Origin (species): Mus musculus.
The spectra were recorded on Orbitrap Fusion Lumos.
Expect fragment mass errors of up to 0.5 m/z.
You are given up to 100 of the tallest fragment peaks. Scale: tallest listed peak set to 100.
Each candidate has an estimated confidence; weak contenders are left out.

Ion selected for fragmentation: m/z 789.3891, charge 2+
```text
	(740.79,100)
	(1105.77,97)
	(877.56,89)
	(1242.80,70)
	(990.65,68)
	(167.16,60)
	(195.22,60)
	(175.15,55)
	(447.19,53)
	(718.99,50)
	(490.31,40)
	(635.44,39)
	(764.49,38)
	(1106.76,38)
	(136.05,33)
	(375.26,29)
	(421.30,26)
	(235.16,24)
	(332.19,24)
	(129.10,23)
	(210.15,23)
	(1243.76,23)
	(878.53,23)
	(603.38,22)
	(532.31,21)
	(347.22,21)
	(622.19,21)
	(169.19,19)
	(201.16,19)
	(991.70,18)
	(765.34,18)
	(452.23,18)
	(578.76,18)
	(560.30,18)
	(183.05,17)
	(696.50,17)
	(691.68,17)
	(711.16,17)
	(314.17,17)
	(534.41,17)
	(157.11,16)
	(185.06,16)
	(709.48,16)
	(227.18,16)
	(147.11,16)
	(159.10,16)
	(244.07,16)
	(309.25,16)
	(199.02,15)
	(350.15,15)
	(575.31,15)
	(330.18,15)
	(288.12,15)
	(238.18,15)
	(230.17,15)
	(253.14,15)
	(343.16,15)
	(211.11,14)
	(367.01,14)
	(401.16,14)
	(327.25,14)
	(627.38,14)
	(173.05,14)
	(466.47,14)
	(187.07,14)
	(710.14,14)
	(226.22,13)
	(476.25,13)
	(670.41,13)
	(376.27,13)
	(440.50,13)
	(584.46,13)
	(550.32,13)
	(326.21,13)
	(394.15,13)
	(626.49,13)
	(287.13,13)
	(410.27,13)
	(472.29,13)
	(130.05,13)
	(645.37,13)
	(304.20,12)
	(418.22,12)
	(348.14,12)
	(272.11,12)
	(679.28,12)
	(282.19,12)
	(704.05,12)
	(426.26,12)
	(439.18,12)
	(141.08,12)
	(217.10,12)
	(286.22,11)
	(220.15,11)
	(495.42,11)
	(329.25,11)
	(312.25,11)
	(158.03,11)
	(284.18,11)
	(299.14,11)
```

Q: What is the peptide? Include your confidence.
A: AS(+79.97)PHDILETIFVR, 0.99

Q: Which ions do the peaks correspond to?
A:
precursor-H3PO4²⁺ 740.79
y9 1105.77
y7 877.56
y10 1242.80
y8 990.65
y1 175.15
b5-H3PO4 490.31
y5 635.44
y6 764.49
y9 13C 1106.76
b4-H3PO4 375.26
y3 421.30
y10 13C 1243.76
y7 13C 878.53
b6-H3PO4 603.38
y8 13C 991.70
y6 13C 765.34
a5 560.30
y4 534.41
y1-H2O 157.11
b3-H3PO4 238.18
y11²⁺ 670.41
b2-H3PO4 141.08